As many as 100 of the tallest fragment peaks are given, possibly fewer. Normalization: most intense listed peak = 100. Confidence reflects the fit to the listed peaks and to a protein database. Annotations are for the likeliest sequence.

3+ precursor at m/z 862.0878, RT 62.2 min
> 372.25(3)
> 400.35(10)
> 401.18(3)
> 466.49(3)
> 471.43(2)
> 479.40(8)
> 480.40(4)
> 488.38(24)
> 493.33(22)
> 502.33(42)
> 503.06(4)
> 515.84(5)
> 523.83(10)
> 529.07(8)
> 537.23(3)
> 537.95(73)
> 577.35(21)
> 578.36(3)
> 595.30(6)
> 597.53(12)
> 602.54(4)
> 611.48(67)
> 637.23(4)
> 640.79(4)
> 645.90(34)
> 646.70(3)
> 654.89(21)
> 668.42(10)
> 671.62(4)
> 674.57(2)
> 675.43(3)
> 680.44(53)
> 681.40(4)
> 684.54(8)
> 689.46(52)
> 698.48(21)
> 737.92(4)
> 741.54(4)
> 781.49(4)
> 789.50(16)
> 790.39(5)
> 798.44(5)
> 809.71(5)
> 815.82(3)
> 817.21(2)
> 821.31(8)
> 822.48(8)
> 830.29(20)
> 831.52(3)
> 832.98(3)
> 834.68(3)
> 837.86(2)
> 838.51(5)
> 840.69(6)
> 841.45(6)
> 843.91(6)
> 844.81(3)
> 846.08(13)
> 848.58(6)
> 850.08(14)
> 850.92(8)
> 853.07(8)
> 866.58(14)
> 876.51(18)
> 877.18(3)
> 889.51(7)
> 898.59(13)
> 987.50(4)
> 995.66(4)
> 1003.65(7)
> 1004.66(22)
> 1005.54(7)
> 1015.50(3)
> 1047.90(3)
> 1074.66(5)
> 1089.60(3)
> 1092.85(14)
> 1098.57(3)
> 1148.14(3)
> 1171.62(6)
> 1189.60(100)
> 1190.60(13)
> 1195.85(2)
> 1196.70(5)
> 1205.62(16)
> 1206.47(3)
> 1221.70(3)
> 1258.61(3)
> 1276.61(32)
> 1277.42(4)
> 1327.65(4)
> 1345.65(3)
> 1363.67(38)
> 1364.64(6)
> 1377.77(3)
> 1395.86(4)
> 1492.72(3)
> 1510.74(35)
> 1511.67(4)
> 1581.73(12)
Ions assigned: 577.35 = y5, 789.50 = y7, 876.51 = y8, 1189.60 = y11, 595.30 = y11(2+), 1276.61 = y12, 1363.67 = y13, 1510.74 = y14, 1581.73 = y15, 1092.85 = y21(2+), 400.35 = b2, 611.48 = b4, 668.42 = b5, 866.58 = b7, 1003.65 = b8, 502.33 = b8(2+), 1074.66 = b9, 537.95 = b9(2+), 1221.70 = b10, 654.89 = b11(2+), 1395.86 = b12, 698.48 = b12(2+), 898.59 = b16(2+), 1004.66 = b18(2+), 1098.57 = b20(2+), 1148.14 = b21(2+), 1205.62 = b22(2+), 1171.62 = y11-H2O, 1258.61 = y12-H2O, 1345.65 = y13-H2O, 479.40 = b3-H2O, 848.58 = b7-H2O, 645.90 = b11-H2O(2+), 1377.77 = b12-H2O, 689.46 = b12-H2O(2+), 846.08 = b15-H2O(2+), 401.18 = b2 13C, 578.36 = y5 13C, 1190.60 = y11 13C, 1277.42 = y12 13C, 1364.64 = y13 13C, 1511.67 = y14 13C
Ranked matches:
* (+229.16)-GLPNGPTHAFSSPSESPDSTVDR - very strong, 99%
PTMs: a TMT 6/10/11-plex tag on the N-terminus | Chemical formula: C107[13C]4H171N30[15N]O40 | Calculated monoisotopic mass: 2583.2404 Da | Intensity explained: 68% | Bond coverage: 15 of 22 | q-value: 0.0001 | From protein: Ankyrin repeat domain-containing protein 50 (ANKRD50, Q9ULJ7) | Species: Homo sapiens | Order not shown by the fragments: G1-L2, P3-N4, P6-T7, P13-E15, P17-D18, S19-T20

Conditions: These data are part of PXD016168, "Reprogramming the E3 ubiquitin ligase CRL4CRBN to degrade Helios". The sample was sourced from Homo sapiens. Sample conditions: run type: fraction series; strain: Jurkat; material: cells; health: T-cell acute lymphoblastic leukemia cell line; time: 4 hours; tmt channels: vehicle (DMSO) x3, ALV1 1 µM, ALV2 1 µM; fraction: 21. For digestion, trypsin was used. Tandem mass spectra were obtained on Orbitrap Fusion Lumos by means of CID fragmentation. Expect fragment mass errors of up to 0.5 m/z.